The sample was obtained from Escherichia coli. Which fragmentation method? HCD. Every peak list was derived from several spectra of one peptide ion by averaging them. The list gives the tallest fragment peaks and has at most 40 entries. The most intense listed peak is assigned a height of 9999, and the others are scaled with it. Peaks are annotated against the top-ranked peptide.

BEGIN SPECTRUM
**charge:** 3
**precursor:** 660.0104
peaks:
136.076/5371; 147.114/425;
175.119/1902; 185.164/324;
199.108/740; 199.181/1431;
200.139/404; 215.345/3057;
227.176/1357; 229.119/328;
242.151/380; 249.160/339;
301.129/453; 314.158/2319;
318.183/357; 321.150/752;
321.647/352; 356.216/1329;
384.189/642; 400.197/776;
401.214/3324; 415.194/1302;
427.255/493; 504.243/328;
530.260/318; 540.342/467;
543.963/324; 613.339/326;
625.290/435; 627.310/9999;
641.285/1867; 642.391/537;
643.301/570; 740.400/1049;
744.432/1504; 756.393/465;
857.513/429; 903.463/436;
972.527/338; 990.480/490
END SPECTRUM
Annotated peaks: [(175.119, "y1"), (401.214, "y3"), (530.260, "y4"), (627.310, "y5"), (314.158, "y5 2+"), (740.400, "y6"), (903.463, "y7"), (990.480, "y8"), (227.176, "b2"), (356.216, "b3"), (540.342, "b5"), (744.432, "b7"), (857.513, "b8"), (384.189, "y3-NH3"), (199.181, "a2"), (242.151, "int(LAG)"), (318.183, "int(GFL)"), (427.255, "int(LELA)"), (136.076, "immonium Y")]
Possible peptides:
1. ILELAGFLD(+15.99)SYIPEPER, probability 99%
Modifications: oxidation on D9
Formula: C91H140N20O29
Calculated mass: 1977.0095 Da
Explained intensity: 70%
Bonds covered: 12 of 16
Residues whose order the peaks leave open: L4-A5, G6-F7, P15-E16